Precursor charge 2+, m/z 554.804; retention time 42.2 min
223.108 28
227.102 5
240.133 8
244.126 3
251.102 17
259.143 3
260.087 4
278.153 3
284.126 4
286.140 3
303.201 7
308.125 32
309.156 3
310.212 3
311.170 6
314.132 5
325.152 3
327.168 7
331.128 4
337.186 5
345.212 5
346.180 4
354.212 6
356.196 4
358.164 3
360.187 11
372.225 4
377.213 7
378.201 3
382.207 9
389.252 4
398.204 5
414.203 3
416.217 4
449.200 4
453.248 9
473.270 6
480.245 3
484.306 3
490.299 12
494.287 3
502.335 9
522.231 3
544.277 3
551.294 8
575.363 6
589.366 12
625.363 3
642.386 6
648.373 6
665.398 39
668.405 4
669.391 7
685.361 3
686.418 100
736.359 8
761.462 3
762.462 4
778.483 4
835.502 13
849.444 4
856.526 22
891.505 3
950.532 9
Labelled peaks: b4 at 331.128, y3-NH3 at 372.225, y3 at 389.252, y4 at 502.335, y5-NH3 at 648.373, y5 at 665.398, y6-NH3 at 761.462, y6 at 778.483, y7 at 835.502, y8 at 950.532
Potential peptides:
  ASDGIYITLR | 0.99
Modifications: none
Explained intensity: 18%
Backbone bonds with an ion: 6 of 9
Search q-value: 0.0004
Precursor neutral mass: 1107.593 Da
Residues the ladder does not order: A1-S2, T8-R10

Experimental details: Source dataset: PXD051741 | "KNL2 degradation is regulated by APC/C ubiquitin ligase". This sample is of Arabidopsis thaliana origin. The sample: extract: IgG bead affinity purification, in-gel tryptic digest. Protease for the digest: trypsin. Mass spectrometer used: maXis.